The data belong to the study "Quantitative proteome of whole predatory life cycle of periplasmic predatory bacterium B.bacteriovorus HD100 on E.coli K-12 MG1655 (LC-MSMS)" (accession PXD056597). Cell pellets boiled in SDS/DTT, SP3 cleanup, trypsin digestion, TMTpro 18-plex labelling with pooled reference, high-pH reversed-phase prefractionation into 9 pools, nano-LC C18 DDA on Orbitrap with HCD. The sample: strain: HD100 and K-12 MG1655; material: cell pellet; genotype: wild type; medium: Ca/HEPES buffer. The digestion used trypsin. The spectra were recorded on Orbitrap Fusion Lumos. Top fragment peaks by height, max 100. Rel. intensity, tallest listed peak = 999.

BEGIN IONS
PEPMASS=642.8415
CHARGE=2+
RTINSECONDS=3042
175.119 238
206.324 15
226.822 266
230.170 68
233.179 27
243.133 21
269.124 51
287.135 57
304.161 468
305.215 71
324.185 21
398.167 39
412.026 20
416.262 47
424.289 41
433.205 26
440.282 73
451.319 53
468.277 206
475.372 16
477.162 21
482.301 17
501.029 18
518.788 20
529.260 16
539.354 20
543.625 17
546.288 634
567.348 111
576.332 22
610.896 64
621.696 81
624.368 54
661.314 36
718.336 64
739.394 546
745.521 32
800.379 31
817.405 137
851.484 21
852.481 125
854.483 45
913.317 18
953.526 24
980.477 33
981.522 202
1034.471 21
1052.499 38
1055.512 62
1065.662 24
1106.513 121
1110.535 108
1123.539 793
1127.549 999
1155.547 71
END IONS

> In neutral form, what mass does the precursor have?
With 1.00728 as the proton mass, (m/z − 1.00728) × 2 = 1283.668 Da.

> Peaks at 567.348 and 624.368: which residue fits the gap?
Difference 57.020, in line with glycine (G) (residue mass 57.021).

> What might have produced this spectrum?
[TMTpro]-YVGDLEER (high, 99%)

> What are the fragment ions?
y1 = 175.119; y2 = 304.161; y3 = 433.205; y4 = 546.288; y5 = 661.314; y6 = 718.336; y7 = 817.405; b1 = 468.277; b2 = 567.348; b3 = 624.368; b4 = 739.394; b5 = 852.481; b6 = 981.522; y2-NH3 = 287.135; y4-NH3 = 529.260; y7-NH3 = 800.379; a1 = 440.282; a2 = 539.354; a6 = 953.526; internal LE = 243.133; intact tag = 305.215

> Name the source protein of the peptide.
Uncharacterized protein (Bd0794, Q6MPQ3), residues 212 to 219.